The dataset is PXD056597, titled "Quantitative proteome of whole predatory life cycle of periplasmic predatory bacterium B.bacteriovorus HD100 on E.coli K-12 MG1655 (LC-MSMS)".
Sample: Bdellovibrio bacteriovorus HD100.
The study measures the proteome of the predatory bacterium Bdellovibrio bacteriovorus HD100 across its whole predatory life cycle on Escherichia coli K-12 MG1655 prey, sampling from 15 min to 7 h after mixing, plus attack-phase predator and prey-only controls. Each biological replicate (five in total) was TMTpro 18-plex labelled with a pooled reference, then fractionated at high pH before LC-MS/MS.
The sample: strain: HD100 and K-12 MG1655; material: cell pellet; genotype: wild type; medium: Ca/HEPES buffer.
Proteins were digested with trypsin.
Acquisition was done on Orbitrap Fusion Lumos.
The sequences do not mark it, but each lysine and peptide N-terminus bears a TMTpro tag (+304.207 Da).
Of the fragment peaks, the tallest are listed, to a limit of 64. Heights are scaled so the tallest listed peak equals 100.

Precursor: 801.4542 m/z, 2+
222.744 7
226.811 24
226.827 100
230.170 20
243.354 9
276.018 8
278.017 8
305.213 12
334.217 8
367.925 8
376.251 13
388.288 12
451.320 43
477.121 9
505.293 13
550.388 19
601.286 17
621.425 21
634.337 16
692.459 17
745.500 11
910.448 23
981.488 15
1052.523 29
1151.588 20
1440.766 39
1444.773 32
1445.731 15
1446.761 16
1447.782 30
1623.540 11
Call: AEEFEAAVK - almost certain
Mods: only the fixed ones | Calculated monoisotopic mass: 1600.8958 Da | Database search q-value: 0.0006 | Precursor neutral mass: 1600.894 Da | Order taken from the database: F4-E5
Peaks accounted for:
m/z 451.320: y1
m/z 1052.523: b7
m/z 910.448: b5
m/z 621.425: y3
m/z 1151.588: b8
m/z 550.388: y2
m/z 692.459: y4
m/z 634.337: b3
m/z 981.488: b6
m/z 505.293: b2
m/z 376.251: b1
m/z 305.213: cleaved tag